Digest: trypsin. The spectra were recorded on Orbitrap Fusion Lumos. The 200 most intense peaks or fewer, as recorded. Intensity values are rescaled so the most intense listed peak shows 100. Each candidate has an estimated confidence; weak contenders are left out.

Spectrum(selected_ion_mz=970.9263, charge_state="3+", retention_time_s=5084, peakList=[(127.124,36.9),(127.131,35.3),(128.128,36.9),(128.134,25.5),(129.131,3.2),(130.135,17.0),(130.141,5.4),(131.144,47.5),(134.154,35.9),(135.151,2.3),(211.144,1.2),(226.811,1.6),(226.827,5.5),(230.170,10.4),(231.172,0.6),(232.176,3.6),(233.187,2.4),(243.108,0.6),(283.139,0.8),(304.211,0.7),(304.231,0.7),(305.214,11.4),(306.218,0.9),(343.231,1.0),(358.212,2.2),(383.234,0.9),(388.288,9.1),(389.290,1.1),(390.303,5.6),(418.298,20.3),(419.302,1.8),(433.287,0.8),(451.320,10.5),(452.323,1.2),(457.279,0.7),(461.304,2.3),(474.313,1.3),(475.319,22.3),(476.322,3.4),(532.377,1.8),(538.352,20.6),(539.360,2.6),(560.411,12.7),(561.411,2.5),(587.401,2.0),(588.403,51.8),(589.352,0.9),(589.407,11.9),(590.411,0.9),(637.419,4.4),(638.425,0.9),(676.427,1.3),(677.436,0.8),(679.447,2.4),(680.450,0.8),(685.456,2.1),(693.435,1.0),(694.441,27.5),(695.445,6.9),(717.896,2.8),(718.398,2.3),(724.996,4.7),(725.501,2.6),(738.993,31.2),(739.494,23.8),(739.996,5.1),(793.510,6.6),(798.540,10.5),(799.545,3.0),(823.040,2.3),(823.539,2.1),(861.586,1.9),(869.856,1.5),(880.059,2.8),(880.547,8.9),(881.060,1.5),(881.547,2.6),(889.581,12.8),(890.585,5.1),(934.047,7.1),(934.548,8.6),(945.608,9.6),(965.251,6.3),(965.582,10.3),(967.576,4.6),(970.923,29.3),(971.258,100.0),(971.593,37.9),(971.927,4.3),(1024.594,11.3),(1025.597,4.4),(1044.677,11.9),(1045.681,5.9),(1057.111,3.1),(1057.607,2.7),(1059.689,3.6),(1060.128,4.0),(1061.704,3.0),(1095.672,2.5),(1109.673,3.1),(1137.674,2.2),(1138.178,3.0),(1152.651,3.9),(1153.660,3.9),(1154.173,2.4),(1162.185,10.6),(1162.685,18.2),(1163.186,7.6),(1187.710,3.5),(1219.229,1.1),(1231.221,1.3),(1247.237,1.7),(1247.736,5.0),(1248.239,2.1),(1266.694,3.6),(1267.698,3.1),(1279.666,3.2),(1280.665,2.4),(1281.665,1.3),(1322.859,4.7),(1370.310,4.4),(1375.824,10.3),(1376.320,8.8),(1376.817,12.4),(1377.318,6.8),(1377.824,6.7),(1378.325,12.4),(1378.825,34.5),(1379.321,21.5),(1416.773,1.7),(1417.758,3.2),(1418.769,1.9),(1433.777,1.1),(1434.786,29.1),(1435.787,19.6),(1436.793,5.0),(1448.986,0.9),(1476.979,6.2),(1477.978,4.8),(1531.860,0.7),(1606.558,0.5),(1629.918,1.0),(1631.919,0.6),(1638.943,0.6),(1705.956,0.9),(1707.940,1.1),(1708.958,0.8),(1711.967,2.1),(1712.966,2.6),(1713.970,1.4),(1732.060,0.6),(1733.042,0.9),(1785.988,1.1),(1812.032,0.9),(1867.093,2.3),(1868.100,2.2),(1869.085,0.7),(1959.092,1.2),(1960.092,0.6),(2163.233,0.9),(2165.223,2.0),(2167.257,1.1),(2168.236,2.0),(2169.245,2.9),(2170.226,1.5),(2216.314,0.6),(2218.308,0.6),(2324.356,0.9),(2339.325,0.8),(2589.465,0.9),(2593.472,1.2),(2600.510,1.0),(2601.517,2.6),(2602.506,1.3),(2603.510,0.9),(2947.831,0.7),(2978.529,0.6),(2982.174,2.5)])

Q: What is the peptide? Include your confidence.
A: [TMTpro]-LGLPLFVK[TMTpro]PANQGSSVGVSK[TMTpro] (99%)

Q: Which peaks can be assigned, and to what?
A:
127.124	tag reporter
127.131	tag reporter
128.128	tag reporter
128.134	tag reporter
129.131	tag reporter
130.135	tag reporter
130.141	tag reporter
131.144	tag reporter
134.154	tag reporter
135.151	tag reporter
211.144	internal LP
243.108	internal NQ
283.139	internal PAN
305.214	tag ion
306.218	tag ion isotope
358.212	internal PLF
390.303	a1
418.298	b1
419.302	b1 isotope
451.320	y1
452.323	y1 isotope
457.279	internal PLFV
475.319	b2
476.322	b2 isotope
532.377	internal VK[TMTpro]
538.352	y2
539.360	y2 isotope
560.411	a3
561.411	a3 isotope
588.403	b3
589.407	b3 isotope
590.411	b3 2nd isotope
637.419	y3
638.425	y3 isotope
676.427	y4-H2O
677.436	y4-H2O isotope
679.447	internal FVK[TMTpro]
680.450	internal FVK[TMTpro] isotope
685.456	b4
694.441	y4
695.445	y4 isotope
717.896	y12++
718.398	y12++ isotope
738.993	b8++
739.494	b8++ isotope
739.996	b8++ 2nd isotope
793.510	y5
798.540	b5
799.545	b5 isotope
823.040	b10++
823.539	b10++ isotope
880.059	b11++
880.547	y6
881.547	y6 isotope
889.581	internal PLFVK[TMTpro]
890.585	internal PLFVK[TMTpro] isotope
934.047	y13++
934.548	y13++ isotope
945.608	b6
965.251	precursor-NH3+++
965.582	precursor-NH3+++ isotope
967.576	y7
970.923	precursor+++
1024.594	y8
1025.597	y8 isotope
1044.677	b7
1045.681	b7 isotope
1057.111	y15++
1057.607	y15++ isotope
1137.674	b17++
1138.178	b17++ isotope
1152.651	y9
1153.660	y9 isotope
1162.185	y17++
1162.685	y17++ isotope
1163.186	y17++ 2nd isotope
1247.237	y19++
1266.694	y10
1267.698	y10 isotope
1416.773	y12-H2O
1417.758	y12-NH3
1418.769	y12-NH3 isotope
1434.786	y12
1435.787	y12 isotope
1436.793	y12 2nd isotope
1448.986	a8
1476.979	b8
1477.978	b8 isotope
1867.093	y13
1868.100	y13 isotope